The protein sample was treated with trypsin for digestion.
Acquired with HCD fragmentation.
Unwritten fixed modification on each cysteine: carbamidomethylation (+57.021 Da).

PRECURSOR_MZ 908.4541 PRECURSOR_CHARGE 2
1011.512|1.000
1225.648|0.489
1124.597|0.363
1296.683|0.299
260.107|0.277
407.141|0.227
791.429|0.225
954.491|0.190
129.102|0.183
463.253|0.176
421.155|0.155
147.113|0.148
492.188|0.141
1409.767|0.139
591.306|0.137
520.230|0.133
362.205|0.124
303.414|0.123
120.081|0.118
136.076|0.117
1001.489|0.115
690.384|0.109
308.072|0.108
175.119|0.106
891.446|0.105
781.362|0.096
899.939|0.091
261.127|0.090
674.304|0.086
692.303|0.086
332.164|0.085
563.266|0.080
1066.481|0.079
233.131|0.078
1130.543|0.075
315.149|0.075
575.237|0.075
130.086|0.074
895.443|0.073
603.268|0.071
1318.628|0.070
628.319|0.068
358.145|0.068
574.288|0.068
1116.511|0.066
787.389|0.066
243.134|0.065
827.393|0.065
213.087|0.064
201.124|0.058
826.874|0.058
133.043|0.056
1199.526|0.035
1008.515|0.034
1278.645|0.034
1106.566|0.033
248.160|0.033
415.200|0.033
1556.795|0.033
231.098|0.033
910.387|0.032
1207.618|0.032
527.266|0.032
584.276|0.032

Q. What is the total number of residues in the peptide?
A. The peptide has 17 residues.

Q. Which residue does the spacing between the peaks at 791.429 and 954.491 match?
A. Measured gap 163.062 versus residue mass 163.063: a match to tyrosine (Y).

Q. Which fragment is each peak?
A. 147.11 (y1 +K); 362.21 (y4 +SGA); 463.25 (y5 +T); 591.31 (y6 +Q); 690.38 (y7 +V); 791.43 (y8 +T); 954.49 (y9 +Y); 1011.51 (y10 +G); 1124.60 (y11 +L); 1225.65 (y12 +T); 1296.68 (y13 +A); 1409.77 (y14 +L); 1556.80 (y15 +M[+15.9949]); 260.11 (b2 +VC); 407.14 (b3 +M[+15.9949]); 520.23 (b4 +L); 692.30 (b6 +AT); 129.10 (y1-18); 130.09 (y1-17); 201.12 (y2-17); 574.29 (y6-17); 527.27 (b5-64); 674.30 (b6-18); 787.39 (b7-18); 899.94 (p-17^2+); 233.13 (int. M[+15.9949]L-28); 261.13 (int. M[+15.9949]L); 308.07 (int. CM[+15.9949]); 332.16 (int. M[+15.9949]LA); 421.16 (int. CM[+15.9949]L); 133.04 (C(cam) immonium); 136.08 (Y immonium)

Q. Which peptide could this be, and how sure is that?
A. VCM[+15.9949]LATLGYTVQTSGAK, confident, 99%